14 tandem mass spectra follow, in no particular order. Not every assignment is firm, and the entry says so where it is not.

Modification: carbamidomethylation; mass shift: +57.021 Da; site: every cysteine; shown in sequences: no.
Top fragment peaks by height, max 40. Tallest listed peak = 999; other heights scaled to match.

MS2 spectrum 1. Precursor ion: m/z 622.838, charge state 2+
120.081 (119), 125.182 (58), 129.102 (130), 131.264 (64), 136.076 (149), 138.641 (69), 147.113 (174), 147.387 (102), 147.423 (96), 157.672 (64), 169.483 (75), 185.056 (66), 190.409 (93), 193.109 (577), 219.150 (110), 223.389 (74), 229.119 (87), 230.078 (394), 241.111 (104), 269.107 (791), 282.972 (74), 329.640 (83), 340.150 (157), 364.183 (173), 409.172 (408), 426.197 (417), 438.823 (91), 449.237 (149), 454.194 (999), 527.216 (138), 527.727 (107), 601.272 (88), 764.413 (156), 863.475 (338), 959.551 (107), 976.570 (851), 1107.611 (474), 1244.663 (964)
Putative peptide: HMLVTTLSNTK (0.98)
Monoisotopic mass: 1243.6595 Da
Backbone bonds with an ion: 5 of 10
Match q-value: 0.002
Labelled peaks: [(1244.663, "p"), (976.570, "y9"), (269.107, "b2"), (1107.611, "y10"), (147.113, "y1"), (364.183, "b3-H2O"), (764.413, "y7"), (449.237, "y4"), (129.102, "y1-H2O"), (959.551, "y9-NH3"), (241.111, "a2")]

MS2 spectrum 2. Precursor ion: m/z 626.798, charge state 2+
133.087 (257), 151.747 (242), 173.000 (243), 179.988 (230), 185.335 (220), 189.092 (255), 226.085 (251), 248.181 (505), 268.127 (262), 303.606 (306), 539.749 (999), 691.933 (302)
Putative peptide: not identified

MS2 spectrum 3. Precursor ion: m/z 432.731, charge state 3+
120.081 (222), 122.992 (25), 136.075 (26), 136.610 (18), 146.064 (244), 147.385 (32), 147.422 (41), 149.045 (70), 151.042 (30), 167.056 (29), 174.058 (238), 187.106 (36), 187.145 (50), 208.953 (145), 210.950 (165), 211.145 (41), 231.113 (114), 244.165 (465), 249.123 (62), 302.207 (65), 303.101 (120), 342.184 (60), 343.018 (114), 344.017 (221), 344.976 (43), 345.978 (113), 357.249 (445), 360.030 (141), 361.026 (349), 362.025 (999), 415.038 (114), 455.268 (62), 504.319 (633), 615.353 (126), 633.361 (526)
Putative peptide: not identified

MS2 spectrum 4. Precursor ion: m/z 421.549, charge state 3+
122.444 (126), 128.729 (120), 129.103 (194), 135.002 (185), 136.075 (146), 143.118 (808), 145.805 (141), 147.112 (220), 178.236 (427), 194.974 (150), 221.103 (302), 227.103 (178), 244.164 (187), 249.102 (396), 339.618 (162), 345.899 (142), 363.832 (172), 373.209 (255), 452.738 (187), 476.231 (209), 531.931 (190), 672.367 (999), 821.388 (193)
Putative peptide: unidentified

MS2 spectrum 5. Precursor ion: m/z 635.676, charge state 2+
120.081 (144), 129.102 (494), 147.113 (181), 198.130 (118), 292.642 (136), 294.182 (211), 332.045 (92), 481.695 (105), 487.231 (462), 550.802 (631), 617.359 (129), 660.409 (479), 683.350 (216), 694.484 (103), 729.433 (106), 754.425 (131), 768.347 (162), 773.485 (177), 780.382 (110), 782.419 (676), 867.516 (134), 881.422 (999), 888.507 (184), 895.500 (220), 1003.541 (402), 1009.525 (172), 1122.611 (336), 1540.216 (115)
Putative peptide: unassigned

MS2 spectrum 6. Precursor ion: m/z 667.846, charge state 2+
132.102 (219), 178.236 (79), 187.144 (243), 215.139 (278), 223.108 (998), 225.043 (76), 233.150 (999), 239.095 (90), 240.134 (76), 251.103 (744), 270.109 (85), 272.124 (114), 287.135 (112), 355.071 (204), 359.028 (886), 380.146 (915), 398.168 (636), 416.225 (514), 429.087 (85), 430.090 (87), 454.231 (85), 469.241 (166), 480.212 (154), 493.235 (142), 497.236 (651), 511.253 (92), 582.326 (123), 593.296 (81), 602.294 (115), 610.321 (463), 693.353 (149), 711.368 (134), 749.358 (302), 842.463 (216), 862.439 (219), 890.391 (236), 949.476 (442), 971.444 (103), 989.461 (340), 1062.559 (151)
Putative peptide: unassigned

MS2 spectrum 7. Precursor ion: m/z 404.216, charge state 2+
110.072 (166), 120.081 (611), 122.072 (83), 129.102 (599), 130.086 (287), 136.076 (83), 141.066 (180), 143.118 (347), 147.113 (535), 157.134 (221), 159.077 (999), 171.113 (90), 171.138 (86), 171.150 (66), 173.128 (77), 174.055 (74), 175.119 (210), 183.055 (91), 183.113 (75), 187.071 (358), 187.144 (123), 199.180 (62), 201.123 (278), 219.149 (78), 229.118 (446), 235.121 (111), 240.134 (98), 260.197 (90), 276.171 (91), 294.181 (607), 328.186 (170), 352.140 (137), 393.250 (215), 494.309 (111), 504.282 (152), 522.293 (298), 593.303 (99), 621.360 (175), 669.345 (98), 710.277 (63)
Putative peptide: DAVEVFK (0.90)
Monoisotopic mass: 806.4174 Da
Backbone bonds with an ion: 5 of 6
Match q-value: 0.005
Labelled peaks: [(159.077, "a2"), (120.081, "F immonium"), (294.181, "y2"), (129.102, "y1-H2O"), (147.113, "y1"), (229.118, "internal VE"), (187.071, "b2"), (143.118, "internal AV-CO"), (522.293, "y4"), (130.086, "y1-NH3"), (201.123, "internal VE-CO"), (393.250, "y3"), (621.360, "y5"), (328.186, "internal VEV"), (504.282, "y4-H2O"), (276.171, "y2-H2O"), (171.113, "internal AV")]

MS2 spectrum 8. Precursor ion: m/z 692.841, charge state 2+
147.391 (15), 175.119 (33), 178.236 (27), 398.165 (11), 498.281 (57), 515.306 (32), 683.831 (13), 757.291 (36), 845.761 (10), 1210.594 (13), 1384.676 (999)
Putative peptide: [Gln->pyro-Glu]-QATNCQAIPSRR (0.90)
Monoisotopic mass: 1383.6677 Da
Backbone bonds with an ion: 4 of 11
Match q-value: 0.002
Labelled peaks: [(1384.676, "p"), (498.281, "y4-NH3"), (757.291, "b7"), (175.119, "y1"), (515.306, "y4"), (683.831, "p-H2O(2+)"), (398.165, "b4")]

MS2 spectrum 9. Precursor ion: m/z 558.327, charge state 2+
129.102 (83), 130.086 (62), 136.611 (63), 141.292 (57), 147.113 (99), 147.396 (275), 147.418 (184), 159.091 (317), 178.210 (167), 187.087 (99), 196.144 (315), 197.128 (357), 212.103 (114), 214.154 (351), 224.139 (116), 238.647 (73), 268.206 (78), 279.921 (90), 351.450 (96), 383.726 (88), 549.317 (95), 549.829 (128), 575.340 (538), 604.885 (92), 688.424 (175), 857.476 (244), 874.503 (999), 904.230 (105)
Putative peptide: QIWLDTLVK (0.90)
Monoisotopic mass: 1114.6386 Da
Backbone bonds with an ion: 4 of 8
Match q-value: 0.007
Labelled peaks: [(874.503, "y7"), (575.340, "y5"), (214.154, "a2"), (159.091, "W immonium"), (857.476, "y7-NH3"), (688.424, "y6"), (224.139, "b2-H2O"), (147.113, "y1"), (549.317, "p-H2O(2+)"), (129.102, "y1-H2O"), (130.086, "y1-NH3")]

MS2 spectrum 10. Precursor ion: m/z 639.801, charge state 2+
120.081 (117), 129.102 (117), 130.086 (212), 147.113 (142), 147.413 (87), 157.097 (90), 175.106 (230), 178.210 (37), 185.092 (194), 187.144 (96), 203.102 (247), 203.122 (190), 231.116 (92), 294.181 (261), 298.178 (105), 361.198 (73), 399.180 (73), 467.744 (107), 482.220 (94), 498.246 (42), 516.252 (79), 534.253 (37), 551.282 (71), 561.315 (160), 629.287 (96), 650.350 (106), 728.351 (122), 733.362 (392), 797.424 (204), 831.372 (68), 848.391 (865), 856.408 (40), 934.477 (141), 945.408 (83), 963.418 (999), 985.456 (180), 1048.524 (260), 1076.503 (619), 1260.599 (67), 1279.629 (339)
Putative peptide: no peptide assigned

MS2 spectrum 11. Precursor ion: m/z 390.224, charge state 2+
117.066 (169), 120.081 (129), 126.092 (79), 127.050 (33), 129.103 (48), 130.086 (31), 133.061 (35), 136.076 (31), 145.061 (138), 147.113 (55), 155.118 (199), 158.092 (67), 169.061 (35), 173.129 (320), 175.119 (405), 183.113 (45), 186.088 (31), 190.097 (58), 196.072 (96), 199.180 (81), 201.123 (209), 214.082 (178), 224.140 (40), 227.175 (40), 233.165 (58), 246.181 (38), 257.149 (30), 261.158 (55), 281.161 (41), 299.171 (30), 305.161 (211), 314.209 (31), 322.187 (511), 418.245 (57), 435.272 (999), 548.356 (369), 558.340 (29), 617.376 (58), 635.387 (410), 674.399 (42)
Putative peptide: GSSLIFR (0.90)
Monoisotopic mass: 778.4337 Da
Backbone bonds with an ion: 5 of 6
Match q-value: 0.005
Labelled peaks: [(435.272, "y3"), (322.187, "y2"), (635.387, "y5"), (175.119, "y1"), (548.356, "y4"), (173.129, "internal SL-CO"), (305.161, "y2-NH3"), (201.123, "internal SL"), (214.082, "b3-H2O"), (117.066, "a2"), (145.061, "b2"), (120.081, "F immonium"), (199.180, "internal LI-CO"), (158.092, "y1-NH3"), (617.376, "y5-H2O"), (233.165, "internal IF-CO"), (418.245, "y3-NH3"), (261.158, "internal IF"), (183.113, "internal SL-H2O"), (227.175, "internal LI"), (127.050, "b2-H2O"), (314.209, "internal SLI")]

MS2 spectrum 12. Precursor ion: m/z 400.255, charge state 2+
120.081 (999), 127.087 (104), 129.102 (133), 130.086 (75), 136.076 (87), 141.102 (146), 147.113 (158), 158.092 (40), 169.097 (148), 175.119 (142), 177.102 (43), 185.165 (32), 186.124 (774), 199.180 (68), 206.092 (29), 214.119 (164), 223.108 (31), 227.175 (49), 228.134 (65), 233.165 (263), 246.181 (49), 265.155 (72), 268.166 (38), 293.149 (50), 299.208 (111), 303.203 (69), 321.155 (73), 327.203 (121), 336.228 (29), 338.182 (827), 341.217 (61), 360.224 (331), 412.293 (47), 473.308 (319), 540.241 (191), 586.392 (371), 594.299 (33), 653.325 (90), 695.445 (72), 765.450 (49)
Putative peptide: NVILGGVK (0.95)
Monoisotopic mass: 798.4963 Da
Backbone bonds with an ion: 6 of 7
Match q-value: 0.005
Labelled peaks: [(186.124, "a2"), (586.392, "y6"), (360.224, "y4"), (473.308, "y5"), (214.119, "b2"), (147.113, "y1"), (129.102, "y1-H2O"), (327.203, "b3"), (299.208, "a3"), (130.086, "y1-NH3"), (303.203, "y3"), (228.134, "internal LGG"), (341.217, "internal ILGG"), (246.181, "y2")]

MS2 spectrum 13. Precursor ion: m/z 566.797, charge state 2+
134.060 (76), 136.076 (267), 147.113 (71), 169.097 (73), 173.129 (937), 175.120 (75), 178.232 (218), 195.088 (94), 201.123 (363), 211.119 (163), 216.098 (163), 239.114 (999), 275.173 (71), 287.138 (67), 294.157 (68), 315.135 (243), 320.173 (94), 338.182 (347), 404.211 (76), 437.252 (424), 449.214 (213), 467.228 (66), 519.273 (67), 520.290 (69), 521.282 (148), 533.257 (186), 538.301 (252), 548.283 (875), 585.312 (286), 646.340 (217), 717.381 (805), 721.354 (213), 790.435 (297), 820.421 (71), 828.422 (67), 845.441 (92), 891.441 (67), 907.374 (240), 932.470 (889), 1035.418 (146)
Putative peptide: SLSQALEEQK (0.99)
Monoisotopic mass: 1131.5772 Da
Backbone bonds with an ion: 8 of 9
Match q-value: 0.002
Labelled peaks: [(173.129, "a2"), (932.470, "y8"), (717.381, "y6"), (201.123, "b2"), (646.340, "y5"), (533.257, "y4"), (845.441, "y7"), (404.211, "y3"), (147.113, "y1"), (275.173, "y2"), (828.422, "y7-NH3")]

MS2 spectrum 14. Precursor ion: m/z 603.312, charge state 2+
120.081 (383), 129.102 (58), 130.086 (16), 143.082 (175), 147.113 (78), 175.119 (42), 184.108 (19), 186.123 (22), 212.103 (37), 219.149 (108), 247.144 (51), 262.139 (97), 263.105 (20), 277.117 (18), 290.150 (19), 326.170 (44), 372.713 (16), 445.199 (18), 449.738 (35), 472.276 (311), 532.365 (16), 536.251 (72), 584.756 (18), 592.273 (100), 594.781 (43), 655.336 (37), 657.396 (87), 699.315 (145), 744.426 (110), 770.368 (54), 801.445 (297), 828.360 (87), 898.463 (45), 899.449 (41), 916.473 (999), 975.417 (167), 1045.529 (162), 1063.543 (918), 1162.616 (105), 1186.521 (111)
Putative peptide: no reliable match

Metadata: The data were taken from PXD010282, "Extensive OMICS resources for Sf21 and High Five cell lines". Species listed for the study: Spodoptera frugiperda and Trichoplusia ni. Digestion of the proteins employed trypsin. Peaks come from MaxQuant's processed lists, in which most multiply charged fragments are given as 1+.